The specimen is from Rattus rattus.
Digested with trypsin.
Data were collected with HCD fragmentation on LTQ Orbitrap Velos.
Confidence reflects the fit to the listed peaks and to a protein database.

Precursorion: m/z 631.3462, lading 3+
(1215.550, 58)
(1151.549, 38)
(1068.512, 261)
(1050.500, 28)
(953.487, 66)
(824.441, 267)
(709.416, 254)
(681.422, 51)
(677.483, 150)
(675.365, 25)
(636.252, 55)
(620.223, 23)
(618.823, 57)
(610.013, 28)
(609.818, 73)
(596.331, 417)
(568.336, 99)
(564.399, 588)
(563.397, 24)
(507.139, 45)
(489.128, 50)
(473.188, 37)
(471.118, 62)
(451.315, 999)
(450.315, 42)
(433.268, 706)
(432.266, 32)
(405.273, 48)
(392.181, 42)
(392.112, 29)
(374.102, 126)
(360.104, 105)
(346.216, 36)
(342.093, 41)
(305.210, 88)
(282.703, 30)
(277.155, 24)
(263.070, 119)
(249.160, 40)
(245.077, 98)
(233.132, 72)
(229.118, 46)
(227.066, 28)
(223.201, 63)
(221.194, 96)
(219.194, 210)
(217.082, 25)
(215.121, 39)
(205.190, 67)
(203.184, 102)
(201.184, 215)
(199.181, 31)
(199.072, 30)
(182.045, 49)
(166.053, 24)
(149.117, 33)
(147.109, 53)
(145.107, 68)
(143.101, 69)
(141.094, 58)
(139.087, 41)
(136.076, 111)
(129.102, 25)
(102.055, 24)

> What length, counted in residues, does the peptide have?
10 residues.

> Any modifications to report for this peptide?
Yes, the following: an iTRAQ 8-plex tag on the N-terminus, oxidation on M7 and an iTRAQ 8-plex tag on K10.

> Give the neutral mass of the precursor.
Mass (neutral) 1891.017 Da, computed as (m/z − 1.00728) × 3.

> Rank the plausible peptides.
(itraq8)-QYLDEDM(ox)LLK(itraq8)
Assignment confidence: almost certain

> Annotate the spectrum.
451.315 is y1 | 433.268 is b1 | 564.399 is y2 | 596.331 is b2 | 824.441 is b4 | 1068.512 is b6 | 709.416 is b3 | 677.483 is y3 | 374.102 is int. EDM(ox)-H2O | 263.070 is int. DM(ox) | 136.076 is immonium Y | 360.104 is int. DED | 568.336 is a2 | 245.077 is int. DE | 305.210 is intact tag | 953.487 is b5 | 1215.550 is b7 | 681.422 is a3 | 405.273 is a1 | 229.118 is int. LD | 507.139 is int. DEDM(ox) | 392.181 is int. YLD | 342.093 is int. DED-H2O | 249.160 is int. YL-CO | 1151.549 is b7-CH4SO | 473.188 is int. LDED | 282.703 is y2++ | 392.112 is int. EDM(ox) | 227.066 is int. DE-H2O | 610.013 is p-CH4SO+++ | 1050.500 is b6-H2O | 217.082 is int. DE-CO | 277.155 is int. YL | 102.055 is immonium E

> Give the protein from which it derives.
Secretogranin-2 (Scg2, P10362, Rattus norvegicus), residues 585 to 594.

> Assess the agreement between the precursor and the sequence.
Expected m/z 631.3480; deviation -2.9 ppm.